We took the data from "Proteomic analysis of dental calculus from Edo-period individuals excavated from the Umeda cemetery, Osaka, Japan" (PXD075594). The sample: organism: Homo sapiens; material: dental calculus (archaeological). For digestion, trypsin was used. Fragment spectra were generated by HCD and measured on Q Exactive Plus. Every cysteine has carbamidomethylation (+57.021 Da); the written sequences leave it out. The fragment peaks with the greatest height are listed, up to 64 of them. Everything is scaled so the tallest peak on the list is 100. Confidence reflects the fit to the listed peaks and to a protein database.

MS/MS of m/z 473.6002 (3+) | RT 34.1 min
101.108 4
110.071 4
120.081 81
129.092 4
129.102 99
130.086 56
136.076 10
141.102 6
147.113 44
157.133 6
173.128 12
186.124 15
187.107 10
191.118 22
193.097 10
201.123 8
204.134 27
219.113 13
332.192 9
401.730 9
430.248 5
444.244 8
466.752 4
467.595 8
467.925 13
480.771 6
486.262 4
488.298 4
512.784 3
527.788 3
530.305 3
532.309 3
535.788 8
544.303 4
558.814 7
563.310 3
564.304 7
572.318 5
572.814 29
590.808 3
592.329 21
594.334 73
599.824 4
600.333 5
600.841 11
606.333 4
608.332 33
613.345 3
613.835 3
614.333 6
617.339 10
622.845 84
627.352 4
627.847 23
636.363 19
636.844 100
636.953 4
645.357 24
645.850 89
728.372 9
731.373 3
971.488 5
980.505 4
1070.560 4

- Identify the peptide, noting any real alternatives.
  FAIREGGRTVGAGK
How sure: high

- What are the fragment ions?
  147.113 = y(1), 204.134 = y(2), 532.309 = y(6), 401.730 = y(9) 2+, 600.841 = y(12) 2+, 636.363 = y(13) 2+, 219.113 = b(2), 332.192 = b(3), 488.298 = b(4), 617.339 = b(5), 444.244 = b(8) 2+, 544.303 = b(10) 2+, 572.814 = b(11) 2+, 608.332 = b(12) 2+, 636.844 = b(13) 2+, 129.102 = y(1)-H2O, 130.086 = y(1)-NH3, 186.124 = y(2)-H2O, 187.107 = y(2)-NH3, 592.329 = y(12)-NH3 2+, 627.352 = y(13)-H2O 2+, 535.788 = b(10)-NH3 2+, 564.304 = b(11)-NH3 2+, 599.824 = b(12)-NH3 2+, 191.118 = a(2), 467.595 = p-H2O 3+, 467.925 = p-NH3 3+, 173.128 = internal TV-CO, 201.123 = internal TV, 101.108 = K immonium, 120.081 = F immonium

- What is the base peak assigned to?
  For m/z 636.844, the assignment is b(13) 2+: the first 13 residues (FAIREGGRTVGAG), charge 2+.